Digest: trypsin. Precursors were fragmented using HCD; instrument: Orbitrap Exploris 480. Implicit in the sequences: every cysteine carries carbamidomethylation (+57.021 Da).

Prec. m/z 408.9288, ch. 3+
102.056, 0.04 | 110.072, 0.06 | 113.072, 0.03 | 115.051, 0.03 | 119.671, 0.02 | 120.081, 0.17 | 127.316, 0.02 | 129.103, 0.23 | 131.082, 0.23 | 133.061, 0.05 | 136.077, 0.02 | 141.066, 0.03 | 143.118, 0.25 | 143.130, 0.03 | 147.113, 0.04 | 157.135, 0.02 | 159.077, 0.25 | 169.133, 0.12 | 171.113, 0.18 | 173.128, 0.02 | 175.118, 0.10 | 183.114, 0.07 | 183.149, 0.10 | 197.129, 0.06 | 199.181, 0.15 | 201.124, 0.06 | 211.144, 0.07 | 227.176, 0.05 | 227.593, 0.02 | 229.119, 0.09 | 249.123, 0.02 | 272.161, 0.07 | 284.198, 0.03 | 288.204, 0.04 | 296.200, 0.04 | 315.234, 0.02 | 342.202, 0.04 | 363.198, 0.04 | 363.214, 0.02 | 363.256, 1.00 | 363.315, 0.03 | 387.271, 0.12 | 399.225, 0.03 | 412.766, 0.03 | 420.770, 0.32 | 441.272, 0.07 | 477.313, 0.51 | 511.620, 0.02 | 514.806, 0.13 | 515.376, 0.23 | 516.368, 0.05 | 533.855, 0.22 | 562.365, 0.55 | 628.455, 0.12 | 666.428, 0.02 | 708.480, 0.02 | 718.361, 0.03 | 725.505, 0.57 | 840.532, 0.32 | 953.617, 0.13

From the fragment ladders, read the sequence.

The precursor is at m/z 408.9288, its charge is 3+, and its neutral mass is 1223.765 Da.

y series, C-terminal end first, starting from the mass of water plus a proton (19.018):
y1 175.118: +156.100 = R
y2 288.204: +113.086 = L/I
y3 387.271: +99.067 = V
y5 628.455: +241.184 = a gap that may be K + L/I (this step gives no order)
y6 725.505: +97.050 = P
y7 840.532: +115.027 = D
y8 953.617: +113.085 = L/I
Intact peptide (MH+) less the final y ion: 271.15 = an unassigned stretch

The b ladder begins at 1.007 (a proton) and is read from the N-terminus:
b2 159.077: +158.070 = a gap that may be A + S, or G + T (this step gives no order)
b3 272.161: +113.084 = L/I

Result: [gap 158.070]LLDP[gap 241.184]VLR, incomplete where a mass is shown. Read L as L or I.

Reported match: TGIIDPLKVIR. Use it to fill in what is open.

TG weighs 158.069, for the gap of 158.070.
LK weighs 241.179, for the gap of 241.184.
The whole peptide comes to 1223.760 Da, against 1223.765 measured.

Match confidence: almost certain, 99%
Explained peaks: 131.082 = a(2), 141.066 = b(2)-18, 143.118 = internal GI-28, 159.077 = b(2), 171.113 = internal GI, 175.118 = y(1), 183.149 = internal PL-28, 199.181 = internal II-28, 201.124 = internal ID-28, 211.144 = internal PL, 227.176 = internal II, 229.119 = internal ID, 272.161 = b(3), 284.198 = internal GII, 288.204 = y(2), 342.202 = internal IID, 363.256 = y(6)^2+, 387.271 = y(3), 399.225 = internal GIID, 420.770 = y(7)^2+, 477.313 = y(8)^2+, 533.855 = y(9)^2+, 562.365 = y(10)^2+, 628.455 = y(5), 708.480 = y(6)-17, 725.505 = y(6), 840.532 = y(7), 953.617 = y(8)